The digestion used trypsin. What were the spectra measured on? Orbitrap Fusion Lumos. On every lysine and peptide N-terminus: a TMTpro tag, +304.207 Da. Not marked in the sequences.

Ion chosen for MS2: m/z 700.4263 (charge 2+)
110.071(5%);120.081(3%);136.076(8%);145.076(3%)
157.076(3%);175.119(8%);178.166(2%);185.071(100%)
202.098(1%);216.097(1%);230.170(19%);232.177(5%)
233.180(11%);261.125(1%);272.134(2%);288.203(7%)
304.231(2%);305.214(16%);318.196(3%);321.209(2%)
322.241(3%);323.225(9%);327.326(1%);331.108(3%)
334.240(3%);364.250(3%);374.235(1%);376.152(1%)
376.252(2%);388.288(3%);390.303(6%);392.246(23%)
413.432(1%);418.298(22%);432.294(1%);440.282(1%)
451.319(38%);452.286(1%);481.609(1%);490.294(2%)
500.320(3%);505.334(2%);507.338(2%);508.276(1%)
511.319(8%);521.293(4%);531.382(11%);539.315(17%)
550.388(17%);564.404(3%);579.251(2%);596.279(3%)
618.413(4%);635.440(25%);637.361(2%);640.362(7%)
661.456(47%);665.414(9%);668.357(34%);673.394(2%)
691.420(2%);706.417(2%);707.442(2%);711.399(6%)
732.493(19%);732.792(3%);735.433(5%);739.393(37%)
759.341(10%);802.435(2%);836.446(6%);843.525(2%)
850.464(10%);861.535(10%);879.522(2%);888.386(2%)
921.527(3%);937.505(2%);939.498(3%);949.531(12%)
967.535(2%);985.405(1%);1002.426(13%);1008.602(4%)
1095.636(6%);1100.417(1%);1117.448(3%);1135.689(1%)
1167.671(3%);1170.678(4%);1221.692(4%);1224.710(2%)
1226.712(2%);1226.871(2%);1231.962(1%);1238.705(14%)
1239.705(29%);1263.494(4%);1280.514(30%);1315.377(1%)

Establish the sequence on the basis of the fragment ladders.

At charge 2+, a precursor m/z of 700.4263 gives a neutral mass of 1398.838 Da.

y series read C-terminus first; origin at water plus a proton (19.018):
y1 451.319: +432.301 = K(+304.21)
y2 564.404: +113.085 = L/I
y3 661.456: +97.052 = P
y4 732.493: +71.037 = A
y5 861.535: +129.042 = E
y6 1008.602: +147.067 = F
Difference between MH+ and the last y ion: 391.24 = S with the terminal +304.21

Beginning at a proton (1.007), read the b ions from the N-terminus:
b1 392.246: +391.239 = S with the terminal +304.21
b2 539.315: +147.069 = F
b3 668.357: +129.042 = E
b4 739.393: +71.036 = A
b5 836.446: +97.053 = P
b6 949.531: +113.085 = L/I
How far from the last b ion to MH+ minus water? 432.30 = K(+304.21)

It matches SFEAPIK, which is 1398.837 Da by calculation. Telling L from I takes more than these masses.

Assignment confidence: near certain
Identified fragments: 120.081 (imm(F)), 305.214 (intact tag), 364.250 (a1), 392.246 (b1), 451.319 (y1), 511.319 (a2), 539.315 (b2), 564.404 (y2), 640.362 (a3), 661.456 (y3), 668.357 (b3), 691.420 (precursor-H2O^2+), 711.399 (a4), 732.493 (y4), 739.393 (b4), 836.446 (b5), 843.525 (y5-H2O), 861.535 (y5), 949.531 (b6), 1008.602 (y6)